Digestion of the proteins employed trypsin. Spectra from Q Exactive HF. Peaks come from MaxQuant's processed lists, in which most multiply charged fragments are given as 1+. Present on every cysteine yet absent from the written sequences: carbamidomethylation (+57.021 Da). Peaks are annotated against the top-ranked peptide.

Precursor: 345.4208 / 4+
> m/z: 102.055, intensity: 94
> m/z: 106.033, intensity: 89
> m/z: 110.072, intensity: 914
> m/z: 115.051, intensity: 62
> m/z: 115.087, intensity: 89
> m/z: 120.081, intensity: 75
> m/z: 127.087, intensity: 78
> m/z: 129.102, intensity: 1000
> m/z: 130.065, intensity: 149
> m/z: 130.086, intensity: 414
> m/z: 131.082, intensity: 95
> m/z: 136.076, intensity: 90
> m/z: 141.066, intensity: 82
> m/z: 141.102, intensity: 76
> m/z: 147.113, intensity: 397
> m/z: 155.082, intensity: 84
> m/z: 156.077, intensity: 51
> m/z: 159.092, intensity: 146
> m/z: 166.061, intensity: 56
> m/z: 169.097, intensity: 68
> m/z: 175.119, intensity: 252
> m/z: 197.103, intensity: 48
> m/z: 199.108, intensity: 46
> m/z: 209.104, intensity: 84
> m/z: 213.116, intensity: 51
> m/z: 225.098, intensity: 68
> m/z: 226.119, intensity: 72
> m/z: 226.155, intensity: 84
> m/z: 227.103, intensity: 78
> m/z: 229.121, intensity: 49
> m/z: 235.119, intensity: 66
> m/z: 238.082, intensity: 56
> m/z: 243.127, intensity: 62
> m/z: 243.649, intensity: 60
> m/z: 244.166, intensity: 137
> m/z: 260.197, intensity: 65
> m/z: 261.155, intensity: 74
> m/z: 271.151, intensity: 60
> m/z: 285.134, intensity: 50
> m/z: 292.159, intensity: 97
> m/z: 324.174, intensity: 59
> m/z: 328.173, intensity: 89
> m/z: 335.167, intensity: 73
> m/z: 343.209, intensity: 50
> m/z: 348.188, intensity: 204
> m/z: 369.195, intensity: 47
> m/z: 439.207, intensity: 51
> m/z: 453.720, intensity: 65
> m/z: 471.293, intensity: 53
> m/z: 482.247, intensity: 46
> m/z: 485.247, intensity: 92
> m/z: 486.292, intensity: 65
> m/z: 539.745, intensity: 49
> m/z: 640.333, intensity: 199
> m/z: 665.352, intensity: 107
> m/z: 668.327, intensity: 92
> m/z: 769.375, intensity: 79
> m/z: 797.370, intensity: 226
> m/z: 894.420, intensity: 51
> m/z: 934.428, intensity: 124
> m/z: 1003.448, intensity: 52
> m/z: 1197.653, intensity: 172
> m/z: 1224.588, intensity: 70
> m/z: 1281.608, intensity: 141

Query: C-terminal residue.
The residue is lysine (K).

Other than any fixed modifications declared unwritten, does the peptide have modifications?
No, nothing to report.

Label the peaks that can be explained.
| m/z | ion |
|---|---|
| 102.055 | imm E |
| 110.072 | imm H |
| 127.087 | a2+ |
| 129.102 | y1-H2O+ |
| 130.086 | y1-NH3+ |
| 131.082 | y2++ |
| 147.113 | y1+ |
| 155.082 | b2+ |
| 159.092 | imm W |
| 213.116 | b5++ |
| 243.127 | y4++ |
| 261.155 | y2+ |
| 271.151 | GGR internal |
| 328.173 | GGGR internal |
| 348.188 | y3+ |
| 485.247 | y4+ |
| 894.420 | b9+ |
| 1224.588 | y11+ |
| 1281.608 | y12+ |

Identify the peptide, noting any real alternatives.
PGGGRPGWEHSNK, probability 0.99

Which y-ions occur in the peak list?
y1, y2, y3, y4, y11 and y12.

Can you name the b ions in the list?
b2, b5 and b9.

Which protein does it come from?
E3 ubiquitin-protein ligase RBBP6 (Rbbp6, P97868), residues 499 to 511.